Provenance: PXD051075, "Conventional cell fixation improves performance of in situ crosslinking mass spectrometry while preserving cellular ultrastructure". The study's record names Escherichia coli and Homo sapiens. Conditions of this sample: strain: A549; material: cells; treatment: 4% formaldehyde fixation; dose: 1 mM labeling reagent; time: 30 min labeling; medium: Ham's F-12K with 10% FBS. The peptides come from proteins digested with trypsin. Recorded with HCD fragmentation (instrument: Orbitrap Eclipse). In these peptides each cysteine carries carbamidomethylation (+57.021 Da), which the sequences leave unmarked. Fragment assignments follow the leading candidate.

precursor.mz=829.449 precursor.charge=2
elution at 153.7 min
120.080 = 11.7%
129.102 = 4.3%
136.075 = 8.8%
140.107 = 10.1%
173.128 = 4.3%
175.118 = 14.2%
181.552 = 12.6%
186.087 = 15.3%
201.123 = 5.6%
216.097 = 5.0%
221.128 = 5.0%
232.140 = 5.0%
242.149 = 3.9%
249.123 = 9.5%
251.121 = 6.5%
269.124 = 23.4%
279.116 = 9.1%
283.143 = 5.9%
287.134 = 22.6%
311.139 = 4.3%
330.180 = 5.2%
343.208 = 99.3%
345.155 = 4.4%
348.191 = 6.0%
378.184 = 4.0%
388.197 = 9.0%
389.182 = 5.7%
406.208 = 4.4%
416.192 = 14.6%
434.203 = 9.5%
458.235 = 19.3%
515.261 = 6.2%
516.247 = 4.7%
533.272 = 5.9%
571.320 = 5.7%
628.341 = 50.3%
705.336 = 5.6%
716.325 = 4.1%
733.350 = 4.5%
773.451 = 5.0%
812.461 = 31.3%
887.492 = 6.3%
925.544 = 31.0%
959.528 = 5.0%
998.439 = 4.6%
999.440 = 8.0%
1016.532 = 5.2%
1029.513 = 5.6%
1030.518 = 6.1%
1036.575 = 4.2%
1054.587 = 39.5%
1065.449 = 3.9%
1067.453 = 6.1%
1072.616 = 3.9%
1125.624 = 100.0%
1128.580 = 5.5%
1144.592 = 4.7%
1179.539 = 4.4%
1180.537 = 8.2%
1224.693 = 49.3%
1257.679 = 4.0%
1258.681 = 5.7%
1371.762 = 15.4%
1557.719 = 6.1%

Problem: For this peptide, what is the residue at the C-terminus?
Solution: R (arginine).

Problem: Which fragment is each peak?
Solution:
mz,ion
120.080,F immonium
175.118,y1
186.087,b2
216.097,int NT
221.128,int TF-28
242.149,int K[Propionyl]G
249.123,int TF
269.124,b3-18
287.134,b3
330.180,int TFV-18
343.208,y3
348.191,int TFV
406.208,a4
416.192,b4-18
434.203,b4
458.235,y4
515.261,b5-18
516.247,b5-17
533.272,b5
571.320,y5
628.341,y6
716.325,b7-17
733.350,b7
812.461,y7
925.544,y8
1036.575,y9-18
1054.587,y9
1125.624,y10
1224.693,y11
1371.762,y12

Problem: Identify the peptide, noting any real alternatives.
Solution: ANTFVAELK[Propionyl]GLDPAR (confidence 90%)